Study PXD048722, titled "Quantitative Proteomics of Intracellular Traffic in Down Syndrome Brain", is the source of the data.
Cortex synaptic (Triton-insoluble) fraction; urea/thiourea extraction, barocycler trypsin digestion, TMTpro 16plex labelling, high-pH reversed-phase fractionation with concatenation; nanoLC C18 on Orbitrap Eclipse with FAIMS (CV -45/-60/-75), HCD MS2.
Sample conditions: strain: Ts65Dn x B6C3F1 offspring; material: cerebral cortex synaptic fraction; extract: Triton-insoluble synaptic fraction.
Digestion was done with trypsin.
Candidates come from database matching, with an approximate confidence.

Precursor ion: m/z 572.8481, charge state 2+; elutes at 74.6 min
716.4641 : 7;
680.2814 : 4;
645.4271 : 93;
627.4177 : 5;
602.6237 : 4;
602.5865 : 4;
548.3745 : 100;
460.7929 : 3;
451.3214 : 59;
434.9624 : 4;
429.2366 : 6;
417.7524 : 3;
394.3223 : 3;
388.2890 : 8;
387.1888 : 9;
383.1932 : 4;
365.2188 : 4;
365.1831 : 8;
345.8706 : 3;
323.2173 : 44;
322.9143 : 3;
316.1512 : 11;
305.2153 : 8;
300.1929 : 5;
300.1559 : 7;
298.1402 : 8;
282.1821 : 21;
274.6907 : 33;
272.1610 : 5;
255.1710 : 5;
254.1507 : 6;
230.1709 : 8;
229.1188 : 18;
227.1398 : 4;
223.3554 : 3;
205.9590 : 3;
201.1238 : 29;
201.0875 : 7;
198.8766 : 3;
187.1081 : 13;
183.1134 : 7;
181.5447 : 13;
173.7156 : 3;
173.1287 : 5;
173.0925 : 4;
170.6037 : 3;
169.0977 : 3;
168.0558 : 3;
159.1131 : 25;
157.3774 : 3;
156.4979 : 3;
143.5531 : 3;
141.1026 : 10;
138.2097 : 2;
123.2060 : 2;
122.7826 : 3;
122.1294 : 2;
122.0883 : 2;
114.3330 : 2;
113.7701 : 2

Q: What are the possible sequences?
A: LSVEAPPK[TMTpro]
Est. probability: 99%

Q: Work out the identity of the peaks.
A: 548.3745: y2+; 645.4271: y3+; 451.3214: y1+; 201.1238: b2+; 159.1131: int(SV-CO); 282.1821: b3-H2O+; 229.1188: int(VE); 187.1081: int(SV); 316.1512: int(SVE); 141.1026: int(AP-CO); 387.1888: int(SVEA); 298.1402: int(EAP); 305.2153: whole tag; 716.4641: y4+; 300.1559: int(VEA); 201.0875: int(EA); 183.1134: b2-H2O+; 429.2366: b4+; 627.4177: y3-H2O+; 173.1287: a2+; 300.1929: b3+; 173.0925: int(EA-CO); 169.0977: int(AP)